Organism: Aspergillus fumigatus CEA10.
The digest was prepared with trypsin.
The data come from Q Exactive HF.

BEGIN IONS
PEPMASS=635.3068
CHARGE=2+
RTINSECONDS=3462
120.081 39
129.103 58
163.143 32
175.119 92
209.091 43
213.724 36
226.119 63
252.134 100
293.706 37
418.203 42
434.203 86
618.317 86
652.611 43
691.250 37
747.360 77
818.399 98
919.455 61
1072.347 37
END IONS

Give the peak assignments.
{"y1": 175.119, "y3": 418.203, "y5": 618.317, "y6": 747.360, "y7": 818.399, "y8": 919.455, "b2": 209.091, "b5-H2O": 434.203, "a3": 252.134}

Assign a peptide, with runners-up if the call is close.
[-17.0265]-QPAATAESLQDR
Estimated confidence: secure

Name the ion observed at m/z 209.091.
m/z 209.091 is b2: the first 2 residues (QP), charge 1+.